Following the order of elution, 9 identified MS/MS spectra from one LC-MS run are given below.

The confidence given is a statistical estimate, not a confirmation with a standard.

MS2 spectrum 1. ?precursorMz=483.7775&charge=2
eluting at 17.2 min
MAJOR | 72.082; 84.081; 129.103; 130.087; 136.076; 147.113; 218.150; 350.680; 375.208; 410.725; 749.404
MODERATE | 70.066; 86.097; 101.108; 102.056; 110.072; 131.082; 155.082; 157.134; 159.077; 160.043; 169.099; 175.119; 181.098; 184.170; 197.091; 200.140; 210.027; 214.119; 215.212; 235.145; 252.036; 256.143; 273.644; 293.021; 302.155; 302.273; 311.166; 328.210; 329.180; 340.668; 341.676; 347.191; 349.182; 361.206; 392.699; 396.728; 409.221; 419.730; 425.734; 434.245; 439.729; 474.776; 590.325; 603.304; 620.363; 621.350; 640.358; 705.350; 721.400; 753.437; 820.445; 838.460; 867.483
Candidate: VNLRHEAK
Confidence in the match: 0.99
Error: -0.2 ppm
Protein's organism: Ectocarpus siliculosus
Labelled peaks: 147.113 is y1, 218.150 is y2, 347.191 is y3, 640.358 is y5, 753.437 is y6, 867.483 is y7, 434.245 is y7(2+), 214.119 is b2, 620.363 is b5, 749.404 is b6, 375.208 is b6(2+), 820.445 is b7, 410.725 is b7(2+), 129.103 is y1-H2O, 130.087 is y1-NH3, 200.140 is y2-H2O, 329.180 is y3-H2O, 425.734 is y7-NH3(2+), 197.091 is b2-NH3, 474.776 is parent-H2O(2+), 72.082 is V immonium, 84.081 is K-NH3 immonium, 86.097 is L/I immonium, 101.108 is K immonium, 102.056 is E immonium, 110.072 is H immonium

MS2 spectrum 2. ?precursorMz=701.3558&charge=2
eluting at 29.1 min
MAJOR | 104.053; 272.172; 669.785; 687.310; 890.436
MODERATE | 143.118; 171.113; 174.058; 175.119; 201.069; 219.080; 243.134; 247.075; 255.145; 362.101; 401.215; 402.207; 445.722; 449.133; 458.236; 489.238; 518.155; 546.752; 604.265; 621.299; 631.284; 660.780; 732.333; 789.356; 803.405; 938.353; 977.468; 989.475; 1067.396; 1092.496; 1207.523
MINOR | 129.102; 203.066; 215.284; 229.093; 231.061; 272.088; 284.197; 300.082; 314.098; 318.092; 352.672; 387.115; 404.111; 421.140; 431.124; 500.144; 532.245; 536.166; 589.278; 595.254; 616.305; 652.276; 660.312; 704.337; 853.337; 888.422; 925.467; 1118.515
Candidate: AVIETVEAGHM[Oxidation]TK
Confidence in the match: 0.90
Error: +0.1 ppm
Protein's organism: Ectocarpus siliculosus
Labelled peaks: 589.278 is y5, 660.312 is y6, 789.356 is y7, 888.422 is y8, 989.475 is y9, 1118.515 is y10, 616.305 is y11(2+), 171.113 is b2, 284.197 is b3, 129.102 is y1-H2O, 925.467 is y9-CH4SO, 143.118 is a2, 104.053 is M immonium

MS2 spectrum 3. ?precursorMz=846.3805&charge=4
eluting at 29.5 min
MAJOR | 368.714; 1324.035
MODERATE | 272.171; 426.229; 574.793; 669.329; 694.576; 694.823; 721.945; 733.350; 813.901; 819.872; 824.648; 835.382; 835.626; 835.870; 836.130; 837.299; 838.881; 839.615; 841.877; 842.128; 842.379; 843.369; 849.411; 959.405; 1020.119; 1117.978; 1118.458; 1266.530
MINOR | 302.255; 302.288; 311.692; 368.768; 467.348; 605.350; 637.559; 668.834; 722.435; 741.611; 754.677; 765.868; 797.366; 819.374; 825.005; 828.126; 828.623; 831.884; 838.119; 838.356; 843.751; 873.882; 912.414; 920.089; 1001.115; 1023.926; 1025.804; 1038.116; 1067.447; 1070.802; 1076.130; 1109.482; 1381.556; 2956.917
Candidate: SGYGGGEGGDRAGGAPGRGEGDESTPAEDGGPPRPR
Confidence in the match: 0.90
Error: -0.8 ppm
Protein's organism: Ectocarpus siliculosus
Labelled peaks: 272.171 is y2, 311.692 is y5(2+), 368.714 is y7(2+), 426.229 is y8(2+), 574.793 is y11(2+), 668.834 is y13(2+), 733.350 is y14(2+), 819.374 is y16(2+), 912.414 is y18(2+), 754.677 is y23(3+), 797.366 is y25(3+), 849.411 is y26(3+), 1025.804 is y33(3+), 837.299 is b10, 959.405 is b22(2+), 1023.926 is b23(2+), 1067.447 is b24(2+), 1117.978 is b25(2+), 1266.530 is b28(2+), 1324.035 is b29(2+), 605.350 is y5-NH3, 841.877 is parent-H2O(4+), 842.128 is parent-NH3(4+), 669.329 is y13(2+) isotope, 819.872 is y16(2+) isotope, 842.379 is parent-NH3(4+) isotope

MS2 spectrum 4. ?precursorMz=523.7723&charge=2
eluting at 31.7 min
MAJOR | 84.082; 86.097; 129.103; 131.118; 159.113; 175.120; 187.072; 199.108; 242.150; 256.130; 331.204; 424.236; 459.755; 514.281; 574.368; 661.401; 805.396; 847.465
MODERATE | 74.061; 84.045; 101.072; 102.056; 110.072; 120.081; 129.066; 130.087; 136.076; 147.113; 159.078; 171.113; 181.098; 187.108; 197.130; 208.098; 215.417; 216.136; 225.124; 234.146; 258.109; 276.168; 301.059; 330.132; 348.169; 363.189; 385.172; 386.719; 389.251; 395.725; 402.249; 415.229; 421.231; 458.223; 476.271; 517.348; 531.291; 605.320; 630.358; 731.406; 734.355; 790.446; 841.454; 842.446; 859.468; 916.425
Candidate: LQAEELESK
Confidence in the match: 0.99
Error: +0.9 ppm
Protein's organism: Ectocarpus siliculosus
Labelled peaks: 147.113 is y1, 234.146 is y2, 363.189 is y3, 476.271 is y4, 605.320 is y5, 734.355 is y6, 805.396 is y7, 242.150 is b2, 129.103 is y1-H2O, 130.087 is y1-NH3, 216.136 is y2-H2O, 916.425 is y8-NH3, 458.223 is y8-H2O(2+), 225.124 is b2-NH3, 330.132 is AEE internal, 84.045 is E-H2O immonium, 84.082 is K-NH3 immonium, 86.097 is L/I immonium, 101.072 is Q immonium, 102.056 is E immonium
Probably co-isolated: SVQTVENIR, charge 2, m/z 523.29; its peaks: 175.120 is y1, 187.108 is b2, 402.249 is y3, 531.291 is y4, 630.358 is y5, 731.406 is y6, 859.468 is y7

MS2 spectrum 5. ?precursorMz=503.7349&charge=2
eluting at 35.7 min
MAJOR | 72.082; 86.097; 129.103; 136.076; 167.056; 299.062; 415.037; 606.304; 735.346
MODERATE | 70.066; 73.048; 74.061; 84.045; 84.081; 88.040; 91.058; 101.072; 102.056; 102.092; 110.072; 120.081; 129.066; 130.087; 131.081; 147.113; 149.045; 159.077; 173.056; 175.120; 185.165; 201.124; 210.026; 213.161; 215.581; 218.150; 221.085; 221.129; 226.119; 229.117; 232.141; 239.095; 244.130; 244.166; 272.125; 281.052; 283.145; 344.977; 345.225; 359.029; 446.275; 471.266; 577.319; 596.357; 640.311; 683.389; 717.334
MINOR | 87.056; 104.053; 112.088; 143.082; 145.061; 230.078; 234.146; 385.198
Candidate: DGVEC[Carbamidomethyl]TLGR
Confidence in the match: 0.99
Error: +0.3 ppm
Protein's organism: Ectocarpus siliculosus
Labelled peaks: 175.120 is y1, 232.141 is y2, 345.225 is y3, 446.275 is y4, 606.304 is y5, 735.346 is y6, 173.056 is b2, 272.125 is b3, 717.334 is y6-H2O, 88.040 is a1, 145.061 is a2, 244.130 is a3, 72.082 is V immonium, 74.061 is T immonium, 84.045 is E-H2O immonium, 86.097 is L/I immonium, 102.056 is E immonium, 112.088 is R-NH3 immonium

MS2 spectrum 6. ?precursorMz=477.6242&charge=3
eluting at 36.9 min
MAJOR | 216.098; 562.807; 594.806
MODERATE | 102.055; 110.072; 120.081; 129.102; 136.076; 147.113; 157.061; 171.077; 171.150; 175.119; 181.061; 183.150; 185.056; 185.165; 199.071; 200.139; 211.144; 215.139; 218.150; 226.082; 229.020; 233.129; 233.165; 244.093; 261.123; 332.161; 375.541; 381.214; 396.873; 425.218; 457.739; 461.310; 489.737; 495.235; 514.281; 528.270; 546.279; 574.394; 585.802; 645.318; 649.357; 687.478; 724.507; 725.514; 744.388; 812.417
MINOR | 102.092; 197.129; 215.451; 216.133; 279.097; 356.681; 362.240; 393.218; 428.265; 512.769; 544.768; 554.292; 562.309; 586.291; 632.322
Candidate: SSGKDGIVLLVSKK
Confidence in the match: 0.90
Error: +0.2 ppm
Protein's organism: Ectocarpus siliculosus
Labelled peaks: 147.113 is y1, 362.240 is y3, 461.310 is y4, 574.394 is y5, 687.478 is y6, 645.318 is b7, 744.388 is b8, 129.102 is y1-H2O, 157.061 is b2-H2O

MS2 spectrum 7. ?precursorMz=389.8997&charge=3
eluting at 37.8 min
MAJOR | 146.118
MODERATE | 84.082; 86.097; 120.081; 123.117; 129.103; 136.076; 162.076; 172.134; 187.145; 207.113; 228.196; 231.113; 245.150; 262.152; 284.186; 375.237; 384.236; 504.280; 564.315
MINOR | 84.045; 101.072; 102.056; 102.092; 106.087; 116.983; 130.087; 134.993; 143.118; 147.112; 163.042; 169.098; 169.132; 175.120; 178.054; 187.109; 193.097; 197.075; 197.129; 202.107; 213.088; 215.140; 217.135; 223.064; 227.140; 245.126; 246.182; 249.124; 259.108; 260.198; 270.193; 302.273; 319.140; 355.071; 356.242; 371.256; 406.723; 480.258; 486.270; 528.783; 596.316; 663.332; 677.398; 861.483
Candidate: RLNPDQLAIK
Confidence in the match: 0.90
Error: +0.1 ppm
Protein's organism: Ectocarpus siliculosus
Labelled peaks: 147.112 is y1, 260.198 is y2, 270.193 is b2, 384.236 is b3, 596.316 is b5, 129.103 is y1-H2O, 130.087 is y1-NH3, 356.242 is a3, 84.045 is Q-NH3 immonium, 84.082 is K-NH3 immonium, 86.097 is L/I immonium, 101.072 is Q immonium

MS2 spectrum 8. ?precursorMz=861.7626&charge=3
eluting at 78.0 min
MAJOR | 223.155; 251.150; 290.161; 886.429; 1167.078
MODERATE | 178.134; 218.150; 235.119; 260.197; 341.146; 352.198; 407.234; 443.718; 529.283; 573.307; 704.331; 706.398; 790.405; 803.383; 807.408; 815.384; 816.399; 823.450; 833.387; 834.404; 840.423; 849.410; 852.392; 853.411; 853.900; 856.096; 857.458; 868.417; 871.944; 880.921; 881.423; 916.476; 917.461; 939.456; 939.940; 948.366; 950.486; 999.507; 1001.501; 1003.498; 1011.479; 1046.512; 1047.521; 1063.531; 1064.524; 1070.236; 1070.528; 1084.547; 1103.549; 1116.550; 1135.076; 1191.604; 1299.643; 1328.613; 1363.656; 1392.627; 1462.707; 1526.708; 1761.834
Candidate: HITPLGGFPHYGEINEDWLM[Oxidation]LK
Confidence in the match: 0.90
Error: +1.2 ppm
Protein's organism: Ectocarpus siliculosus
Labelled peaks: 260.197 is y2, 407.234 is y3, 706.398 is y5, 1064.524 is y8, 1363.656 is y11, 1526.708 is y12, 880.921 is y14(2+), 1011.479 is y17(2+), 1116.550 is y19(2+), 1167.078 is y20(2+), 251.150 is b2, 352.198 is b3, 823.450 is b8, 529.283 is b10(2+), 939.456 is b17(2+), 1046.512 is y8-H2O, 1084.547 is y19-CH4SO(2+), 1135.076 is y20-CH4SO(2+), 223.155 is a2, 856.096 is parent-NH3(3+), 235.119 is PH internal, 881.423 is y14(2+) isotope, 1047.521 is y8-H2O isotope

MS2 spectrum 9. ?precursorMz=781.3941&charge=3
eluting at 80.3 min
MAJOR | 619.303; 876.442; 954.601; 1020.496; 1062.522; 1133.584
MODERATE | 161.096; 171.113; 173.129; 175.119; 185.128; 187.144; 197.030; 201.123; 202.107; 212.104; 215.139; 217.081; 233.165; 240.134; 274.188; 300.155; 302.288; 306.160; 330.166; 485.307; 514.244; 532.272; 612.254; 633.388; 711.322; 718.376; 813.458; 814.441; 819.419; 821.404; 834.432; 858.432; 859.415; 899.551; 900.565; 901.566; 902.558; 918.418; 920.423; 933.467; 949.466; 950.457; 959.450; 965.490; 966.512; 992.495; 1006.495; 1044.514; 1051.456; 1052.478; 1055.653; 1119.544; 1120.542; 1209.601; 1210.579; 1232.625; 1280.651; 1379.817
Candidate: KTAAIYADDALFWGTVSEEVR
Confidence in the match: 0.99
Error: +0.6 ppm
Labelled peaks: 175.119 is y1, 274.188 is y2, 532.272 is y4, 619.303 is y5, 718.376 is y6, 819.419 is y7, 876.442 is y8, 1062.522 is y9, 1209.601 is y10, 485.307 is b5, 834.432 is b8, 949.466 is b9, 1020.496 is b10, 1133.584 is b11, 1280.651 is b12, 858.432 is y8-H2O, 859.415 is y8-NH3, 1044.514 is y9-H2O, 920.423 is y16-H2O(2+), 173.129 is TV-CO internal, 185.128 is AI internal, 201.123 is TV internal, 217.081 is SE internal, 300.155 is DAL internal

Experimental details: Organism: Ectocarpus siliculosus. Recorded for this sample: strain: Ec32; material: histones from isolated nuclei; extract: acid-extracted histones, SDS-PAGE gel band, protease digest. Digestion enzyme: trypsin. Setup: Q Exactive HF-X, HCD.